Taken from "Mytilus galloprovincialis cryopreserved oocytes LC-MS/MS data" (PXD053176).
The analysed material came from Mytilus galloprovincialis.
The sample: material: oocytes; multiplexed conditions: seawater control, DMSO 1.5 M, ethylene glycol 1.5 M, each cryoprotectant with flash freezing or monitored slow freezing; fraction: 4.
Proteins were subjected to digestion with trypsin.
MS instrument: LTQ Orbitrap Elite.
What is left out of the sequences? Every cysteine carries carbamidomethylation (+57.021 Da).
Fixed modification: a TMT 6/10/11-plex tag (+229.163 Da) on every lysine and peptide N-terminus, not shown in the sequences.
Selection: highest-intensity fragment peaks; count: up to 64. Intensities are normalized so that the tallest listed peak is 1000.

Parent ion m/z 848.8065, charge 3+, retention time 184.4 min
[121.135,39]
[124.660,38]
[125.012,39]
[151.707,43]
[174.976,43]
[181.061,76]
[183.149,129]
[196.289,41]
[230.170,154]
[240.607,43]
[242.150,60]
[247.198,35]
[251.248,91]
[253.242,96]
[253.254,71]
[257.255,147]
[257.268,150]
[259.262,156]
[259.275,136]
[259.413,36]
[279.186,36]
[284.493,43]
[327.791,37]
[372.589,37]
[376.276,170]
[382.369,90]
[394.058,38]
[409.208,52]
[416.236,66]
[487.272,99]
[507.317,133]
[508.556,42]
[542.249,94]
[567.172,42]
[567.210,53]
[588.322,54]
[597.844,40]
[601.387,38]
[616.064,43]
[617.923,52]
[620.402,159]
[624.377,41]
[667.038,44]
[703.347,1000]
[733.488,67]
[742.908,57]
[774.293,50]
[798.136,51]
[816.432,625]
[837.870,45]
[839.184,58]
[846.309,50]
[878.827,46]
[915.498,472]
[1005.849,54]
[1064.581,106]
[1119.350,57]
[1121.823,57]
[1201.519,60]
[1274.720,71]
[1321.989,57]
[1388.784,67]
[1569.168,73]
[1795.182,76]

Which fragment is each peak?
y1 +K (376.28), y2 +M (507.32), y3 +I (620.40), y4 +I (733.49), y7 +TDD (1064.58), y9 +PL (1274.72), y10 +N (1388.78), b2 +DA (416.24), b3 +A (487.27), b4 +T (588.32), b5 +D (703.35), b6 +L (816.43), b7 +V (915.50), int. IQ (242.15), int. PLTDD (542.25), cleaved tag (230.17)

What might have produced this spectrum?
DAATDLVIQNPLTDDIIMK
Assignment confidence: 99%
Other contenders: none in contention

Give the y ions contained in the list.
y1, y2, y3, y4, y7, y9 and y10.